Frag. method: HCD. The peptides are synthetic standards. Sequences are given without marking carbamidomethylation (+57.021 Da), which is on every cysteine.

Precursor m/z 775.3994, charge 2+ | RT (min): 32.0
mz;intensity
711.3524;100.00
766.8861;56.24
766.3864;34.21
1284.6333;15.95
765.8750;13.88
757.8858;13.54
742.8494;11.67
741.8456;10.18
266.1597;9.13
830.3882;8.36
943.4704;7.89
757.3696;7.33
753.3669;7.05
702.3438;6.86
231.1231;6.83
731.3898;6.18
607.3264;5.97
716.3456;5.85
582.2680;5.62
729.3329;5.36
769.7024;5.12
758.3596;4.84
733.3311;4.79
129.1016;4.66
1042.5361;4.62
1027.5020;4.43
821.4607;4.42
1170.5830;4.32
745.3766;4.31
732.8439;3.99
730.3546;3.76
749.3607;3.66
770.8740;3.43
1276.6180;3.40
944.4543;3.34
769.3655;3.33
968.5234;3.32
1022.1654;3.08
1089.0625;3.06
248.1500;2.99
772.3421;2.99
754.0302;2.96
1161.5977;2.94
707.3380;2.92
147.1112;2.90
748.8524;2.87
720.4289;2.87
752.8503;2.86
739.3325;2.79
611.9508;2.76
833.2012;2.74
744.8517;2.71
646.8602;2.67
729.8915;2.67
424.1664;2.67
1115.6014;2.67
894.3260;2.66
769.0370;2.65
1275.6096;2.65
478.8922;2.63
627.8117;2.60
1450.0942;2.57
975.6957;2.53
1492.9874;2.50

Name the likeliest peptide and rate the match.
1. KHNQVLTFFCQK [high]

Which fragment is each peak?
129.1016 is y1-H2O, 147.1112 is y1, 248.1500 is b2-H2O, 266.1597 is b2, 582.2680 is y4, 607.3264 is b5, 702.3438 is b11++, 711.3524 is y11++, 729.3329 is y5, 766.3864 is p-H2O++, 766.8861 is p-NH3++, 821.4607 is b7, 830.3882 is y6, 943.4704 is y7, 968.5234 is b8, 1042.5361 is y8, 1115.6014 is b9, 1170.5830 is y9, 1275.6096 is b10, 1276.6180 is b10 isotope, 1284.6333 is y10

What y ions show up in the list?
y1, y4, y5, y6, y7, y8, y9, y10 and y11.

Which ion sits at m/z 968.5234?
You are looking at b8 at m/z 968.5234, which corresponds to the first 8 residues (KHNQVLTF), charge 1+.